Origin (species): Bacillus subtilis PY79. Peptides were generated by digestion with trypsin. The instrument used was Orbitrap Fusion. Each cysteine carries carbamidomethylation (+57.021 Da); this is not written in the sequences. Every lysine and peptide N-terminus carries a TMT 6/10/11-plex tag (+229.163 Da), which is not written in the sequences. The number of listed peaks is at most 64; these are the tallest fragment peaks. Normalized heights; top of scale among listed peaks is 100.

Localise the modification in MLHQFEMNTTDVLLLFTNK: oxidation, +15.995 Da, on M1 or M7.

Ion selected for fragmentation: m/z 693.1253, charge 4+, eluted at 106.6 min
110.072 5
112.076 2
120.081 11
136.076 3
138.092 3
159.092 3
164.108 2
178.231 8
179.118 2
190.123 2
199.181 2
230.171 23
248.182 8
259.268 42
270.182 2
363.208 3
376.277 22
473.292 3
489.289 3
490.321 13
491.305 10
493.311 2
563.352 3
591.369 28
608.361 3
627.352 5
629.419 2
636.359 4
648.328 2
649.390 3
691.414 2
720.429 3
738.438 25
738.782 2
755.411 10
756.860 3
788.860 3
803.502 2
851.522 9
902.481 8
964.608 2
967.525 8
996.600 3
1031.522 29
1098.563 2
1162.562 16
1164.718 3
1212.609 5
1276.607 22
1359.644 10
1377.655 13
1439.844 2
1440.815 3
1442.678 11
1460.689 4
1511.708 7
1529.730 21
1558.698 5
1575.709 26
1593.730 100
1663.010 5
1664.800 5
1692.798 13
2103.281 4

Agreement with b4 at 755.411, b5 at 902.481 and b6 at 1031.522 is found for M1 but not for M7. The site is M1: M[Oxidation]LHQFEMNTTDVLLLFTNK.

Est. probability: 0.98
Peak assignments:
110.072	imm. H
120.081	imm. F
230.171	cleaved tag
376.277	y1
473.292	y2-NH3
490.321	y2
563.352	b3-CH4SO
591.369	y3
627.352	b3
691.414	b4-CH4SO
720.429	y4-H2O
738.438	y4
755.411	b4
788.860	b11-NH3++
851.522	y5
902.481	b5
964.608	y6
967.525	b6-CH4SO
1031.522	b6
1098.563	b7-CH4SO
1162.562	b7
1212.609	b8-CH4SO
1276.607	b8
1359.644	b9-H2O
1377.655	b9
1460.689	b10-H2O
1529.730	b11-CH4SO
1575.709	b11-H2O
1593.730	b11
1664.800	a12
1692.798	b12